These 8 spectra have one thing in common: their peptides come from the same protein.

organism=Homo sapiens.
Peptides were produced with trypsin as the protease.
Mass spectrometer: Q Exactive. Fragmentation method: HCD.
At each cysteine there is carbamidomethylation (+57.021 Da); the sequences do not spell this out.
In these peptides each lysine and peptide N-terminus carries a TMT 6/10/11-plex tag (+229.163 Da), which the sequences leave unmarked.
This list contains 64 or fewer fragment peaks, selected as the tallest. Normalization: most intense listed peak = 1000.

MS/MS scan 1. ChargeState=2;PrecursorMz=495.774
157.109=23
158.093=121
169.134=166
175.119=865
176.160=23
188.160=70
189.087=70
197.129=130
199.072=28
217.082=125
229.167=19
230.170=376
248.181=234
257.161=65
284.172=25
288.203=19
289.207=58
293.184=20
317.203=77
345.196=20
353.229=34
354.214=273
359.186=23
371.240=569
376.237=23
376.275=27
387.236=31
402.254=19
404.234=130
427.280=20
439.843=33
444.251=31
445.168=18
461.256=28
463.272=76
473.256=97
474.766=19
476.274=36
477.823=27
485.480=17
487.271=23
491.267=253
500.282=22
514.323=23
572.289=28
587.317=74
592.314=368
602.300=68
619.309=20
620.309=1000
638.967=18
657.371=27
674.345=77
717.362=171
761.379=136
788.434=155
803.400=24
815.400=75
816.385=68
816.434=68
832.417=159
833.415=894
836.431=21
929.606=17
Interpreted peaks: y1 +R at 175.119, y3 +PV at 371.240, y4 +E at 500.282, y5 +S at 587.317, y6 +S at 674.345, b1 +S at 317.203, b2 +S at 404.234, b3 +S at 491.267, b4 +E at 620.309, b5 +P at 717.362, b6 +V at 816.434, y1-H2O at 157.109, y1-NH3 at 158.093, y2-NH3 at 257.161, y3-H2O at 353.229, y3-NH3 at 354.214, b3-H2O at 473.256, b4-H2O at 602.300, a1 at 289.207, a2 at 376.237, a3 at 463.272, a4 at 592.314, a6 at 788.434, internal PV-CO at 169.134, internal SE-CO at 189.087, internal PV at 197.129, internal SE-H2O at 199.072, internal SE at 217.082, whole tag at 230.170
Hits:
- SSSEPVR (confident, 99%)

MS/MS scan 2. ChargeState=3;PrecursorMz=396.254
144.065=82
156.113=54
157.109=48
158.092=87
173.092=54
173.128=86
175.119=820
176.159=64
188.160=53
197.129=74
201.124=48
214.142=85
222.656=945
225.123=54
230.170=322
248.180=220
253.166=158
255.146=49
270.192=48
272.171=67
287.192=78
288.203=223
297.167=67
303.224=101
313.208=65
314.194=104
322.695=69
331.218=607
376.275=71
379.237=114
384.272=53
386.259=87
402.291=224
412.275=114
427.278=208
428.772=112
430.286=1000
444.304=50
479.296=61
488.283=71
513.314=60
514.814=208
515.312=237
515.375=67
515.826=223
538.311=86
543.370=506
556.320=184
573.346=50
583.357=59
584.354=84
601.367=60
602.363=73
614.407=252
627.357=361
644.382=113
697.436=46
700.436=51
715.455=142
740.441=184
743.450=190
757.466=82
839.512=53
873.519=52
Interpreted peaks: y1 +R at 175.119, y3 +LR at 444.304, y3^2+ at 222.656, y4 +E at 573.346, y5 +A at 644.382, y5^2+ at 322.695, y6 +L at 757.466, y6^2+ at 379.237, y7^2+ +V at 428.772, b1 +T at 331.218, b2 +V at 430.286, b3 +L at 543.370, b4 +A at 614.407, b5 +E at 743.450, y1-H2O at 157.109, y1-NH3 at 158.092, y2-H2O at 313.208, y2-NH3 at 314.194, y3-NH3 at 427.278, y3-NH3^2+ at 214.142, y4-NH3 at 556.320, y5-NH3 at 627.357, y6-NH3 at 740.441, y7-NH3 at 839.512, b2-H2O at 412.275, a1 at 303.224, a2 at 402.291, a3 at 515.375, a5 at 715.455, internal LR at 270.192, whole tag at 230.170
Hits:
- TVLAELRR (confident, 99%)

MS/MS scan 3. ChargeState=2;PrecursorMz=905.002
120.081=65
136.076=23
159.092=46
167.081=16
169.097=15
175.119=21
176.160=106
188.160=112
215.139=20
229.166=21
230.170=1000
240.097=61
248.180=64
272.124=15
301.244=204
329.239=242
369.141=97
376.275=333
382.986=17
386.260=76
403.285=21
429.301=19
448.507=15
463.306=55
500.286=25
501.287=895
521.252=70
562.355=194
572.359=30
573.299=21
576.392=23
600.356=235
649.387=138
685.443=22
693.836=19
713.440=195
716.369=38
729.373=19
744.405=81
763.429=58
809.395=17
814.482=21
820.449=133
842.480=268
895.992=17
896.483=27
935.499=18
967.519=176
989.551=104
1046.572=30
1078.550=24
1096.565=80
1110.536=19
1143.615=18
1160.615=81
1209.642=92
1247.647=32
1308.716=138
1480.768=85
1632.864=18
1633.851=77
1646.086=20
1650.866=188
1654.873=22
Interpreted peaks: y1 +K at 376.275, y2 +W at 562.355, y3 +S at 649.387, y4 +N at 763.429, y5 +G at 820.449, y6 +F at 967.519, y7 +E at 1096.565, y8 +L at 1209.642, y9 +V at 1308.716, y11 +GD at 1480.768, b1 +V at 329.239, b2 +G at 386.260, b3 +D at 501.287, b4 +V at 600.356, b5 +L at 713.440, b6 +E at 842.480, b7 +F at 989.551, b8 +G at 1046.572, b9 +N at 1160.615, b10 +S at 1247.647, y7-H2O at 1078.550, a1 at 301.244, a4 at 572.359, a5 at 685.443, a6 at 814.482, p-H2O^2+ at 895.992, p-NH3^2+ at 896.483, internal GDV at 272.124, imm F at 120.081, imm W at 159.092, whole tag at 230.170
Hits:
- VGDVLEFGNSWK (confident, 99%)

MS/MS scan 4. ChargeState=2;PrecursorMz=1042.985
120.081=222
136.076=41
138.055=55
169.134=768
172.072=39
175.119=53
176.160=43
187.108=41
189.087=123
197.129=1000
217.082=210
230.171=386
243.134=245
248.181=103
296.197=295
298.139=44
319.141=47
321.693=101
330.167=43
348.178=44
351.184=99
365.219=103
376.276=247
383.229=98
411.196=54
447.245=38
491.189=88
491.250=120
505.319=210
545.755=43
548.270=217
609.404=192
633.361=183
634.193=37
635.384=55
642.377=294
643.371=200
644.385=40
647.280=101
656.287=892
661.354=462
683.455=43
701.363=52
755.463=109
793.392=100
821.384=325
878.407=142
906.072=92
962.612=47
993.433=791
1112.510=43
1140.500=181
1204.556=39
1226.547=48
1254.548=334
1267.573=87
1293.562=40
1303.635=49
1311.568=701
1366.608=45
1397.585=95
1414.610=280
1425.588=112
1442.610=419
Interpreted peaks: y3 +SEL at 348.178, y4 +V at 447.245, y6 +PV at 643.371, b2 +TC at 491.250, b3 +G at 548.270, b4 +L at 661.354, b5 +C at 821.384, b6 +G at 878.407, b7 +D at 993.433, b8 +F at 1140.500, b9 +N at 1254.548, b10 +G at 1311.568, b11 +M at 1442.610, y2-H2O at 243.134, y3-H2O at 330.167, b10-H2O at 1293.562, b11-NH3 at 1425.588, a4 at 633.361, a5 at 793.392, a8 at 1112.510, a9 at 1226.547, a11 at 1414.610, internal PVV at 296.197, internal FNG at 319.141, internal PVVS at 383.229, imm F at 120.081, whole tag at 230.171
Hits:
- TCGLCGDFNGMPVVSEL (confident, 99%)

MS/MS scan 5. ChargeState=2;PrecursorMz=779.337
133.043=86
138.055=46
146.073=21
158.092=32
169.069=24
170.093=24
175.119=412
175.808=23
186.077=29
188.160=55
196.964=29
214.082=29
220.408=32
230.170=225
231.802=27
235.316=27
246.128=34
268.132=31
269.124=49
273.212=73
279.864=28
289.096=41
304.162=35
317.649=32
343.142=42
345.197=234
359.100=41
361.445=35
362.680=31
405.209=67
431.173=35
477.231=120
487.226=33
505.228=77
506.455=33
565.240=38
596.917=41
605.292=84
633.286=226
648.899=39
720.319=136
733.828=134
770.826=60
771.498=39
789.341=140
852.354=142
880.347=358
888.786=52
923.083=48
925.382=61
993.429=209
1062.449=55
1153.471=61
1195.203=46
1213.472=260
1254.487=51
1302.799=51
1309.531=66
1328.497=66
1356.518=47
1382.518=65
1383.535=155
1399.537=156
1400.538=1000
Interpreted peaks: y1 +R at 175.119, y2 +E at 304.162, y3 +T at 405.209, y4 +C at 565.240, y7 +SCL at 925.382, y9 +CQ at 1213.472, b1 +N[Deamidated] at 345.197, b2 +C at 505.228, b3 +Q at 633.286, b4 +S at 720.319, b5 +C at 880.347, b6 +L at 993.429, b7 +C at 1153.471, y1-NH3 at 158.092, a2 at 477.231, a3 at 605.292, a5 at 852.354, p-NH3^2+ at 770.826, internal CQ at 289.096, imm C(cam) at 133.043, whole tag at 230.170
Hits:
- N[Deamidated]CQSCLCTER (confident, 99%)

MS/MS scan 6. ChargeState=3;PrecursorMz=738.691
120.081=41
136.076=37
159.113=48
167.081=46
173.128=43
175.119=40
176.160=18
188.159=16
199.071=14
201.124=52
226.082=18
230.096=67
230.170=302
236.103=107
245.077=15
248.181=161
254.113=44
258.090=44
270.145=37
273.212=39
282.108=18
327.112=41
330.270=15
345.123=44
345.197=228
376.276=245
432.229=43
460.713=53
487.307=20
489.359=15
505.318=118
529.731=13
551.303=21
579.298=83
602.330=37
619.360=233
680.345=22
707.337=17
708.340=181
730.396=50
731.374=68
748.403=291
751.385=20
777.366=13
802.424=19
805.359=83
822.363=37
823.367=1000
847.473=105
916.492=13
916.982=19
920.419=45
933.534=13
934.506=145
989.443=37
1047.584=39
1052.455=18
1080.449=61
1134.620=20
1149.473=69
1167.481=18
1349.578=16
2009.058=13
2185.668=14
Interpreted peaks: y1 +K at 376.276, y2 +E at 505.318, y3 +N at 619.360, y4 +E at 748.403, y5 +V at 847.473, y6 +S at 934.506, y7 +L at 1047.584, y8 +S at 1134.620, b1 +N[Deamidated] at 345.197, b2 +S at 432.229, b3 +F at 579.298, b4 +E at 708.340, b5 +D at 823.367, b6 +P at 920.419, b7 +C at 1080.449, b8 +S at 1167.481, y2-H2O at 487.307, y3-NH3 at 602.330, y4-H2O at 730.396, y4-NH3 at 731.374, y6-H2O at 916.492, b5-H2O at 805.359, b8-H2O at 1149.473, b10-H2O at 1349.578, a3 at 551.303, a4 at 680.345, a7 at 1052.455, internal SL-CO at 173.128, internal SL at 201.124, internal PC-CO at 230.096, internal ED at 245.077, internal PC at 258.090, internal PCS-H2O at 327.112, internal PCS at 345.123, imm F at 120.081, whole tag at 230.170
Hits:
- N[Deamidated]SFEDPCSLSVENEK (confident, 99%)

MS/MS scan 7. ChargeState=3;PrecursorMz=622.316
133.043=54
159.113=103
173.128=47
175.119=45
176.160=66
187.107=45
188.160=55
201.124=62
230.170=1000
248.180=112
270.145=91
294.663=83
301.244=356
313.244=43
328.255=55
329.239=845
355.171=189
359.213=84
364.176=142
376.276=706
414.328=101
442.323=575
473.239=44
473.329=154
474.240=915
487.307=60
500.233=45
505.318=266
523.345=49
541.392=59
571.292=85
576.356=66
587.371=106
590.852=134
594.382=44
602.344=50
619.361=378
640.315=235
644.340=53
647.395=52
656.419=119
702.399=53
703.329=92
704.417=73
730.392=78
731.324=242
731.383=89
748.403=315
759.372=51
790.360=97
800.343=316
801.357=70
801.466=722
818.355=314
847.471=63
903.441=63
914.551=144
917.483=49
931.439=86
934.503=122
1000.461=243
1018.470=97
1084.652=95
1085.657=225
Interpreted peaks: y1 +K at 376.276, y2 +E at 505.318, y3 +N at 619.361, y4 +E at 748.403, y5 +V at 847.471, y6 +S at 934.503, b1 +E at 359.213, b2 +D at 474.240, b3 +P at 571.292, b4 +C at 731.324, b5 +S at 818.355, b6 +L at 931.439, b7 +S at 1018.470, y2-H2O at 487.307, y4-H2O at 730.392, y4-NH3 at 731.383, y6-NH3 at 917.483, b5-H2O at 800.343, b7-H2O at 1000.461, a4 at 703.329, a5 at 790.360, a6 at 903.441, imm C(cam) at 133.043, whole tag at 230.170
Hits:
- EDPCSLSVENEK (confident, 99%)

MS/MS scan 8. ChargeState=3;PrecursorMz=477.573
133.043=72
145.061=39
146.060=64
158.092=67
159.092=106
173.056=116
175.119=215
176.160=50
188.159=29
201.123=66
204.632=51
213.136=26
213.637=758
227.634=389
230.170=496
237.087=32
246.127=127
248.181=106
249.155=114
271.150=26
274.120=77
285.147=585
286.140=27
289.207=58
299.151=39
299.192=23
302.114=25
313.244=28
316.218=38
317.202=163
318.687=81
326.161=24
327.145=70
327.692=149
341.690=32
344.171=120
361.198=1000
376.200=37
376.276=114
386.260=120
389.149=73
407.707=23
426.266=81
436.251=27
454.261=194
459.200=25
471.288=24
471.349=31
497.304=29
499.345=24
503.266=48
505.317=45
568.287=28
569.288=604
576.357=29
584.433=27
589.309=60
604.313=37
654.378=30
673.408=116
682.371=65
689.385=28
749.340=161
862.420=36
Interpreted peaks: y1 +R at 175.119, y2 +W at 361.198, y4 +ID at 589.309, y5 +C at 749.340, y6 +I at 862.420, b1 +S at 317.202, b2 +H at 454.261, b2^2+ at 227.634, b3 +D at 569.288, b3^2+ at 285.147, b4 +I at 682.371, b4^2+ at 341.690, y1-NH3 at 158.092, y2-NH3 at 344.171, y3-NH3 at 459.200, b2-H2O at 436.251, a1 at 289.207, a2 at 426.266, a4 at 654.378, internal IC-CO at 246.127, internal IC at 274.120, internal DW at 302.114, internal DIC at 389.149, imm C(cam) at 133.043, imm W at 159.092, whole tag at 230.170
Hits:
- SHDICIDWR (confident, 99%)

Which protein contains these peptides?
Mucin-5AC (MUC5AC, P98088).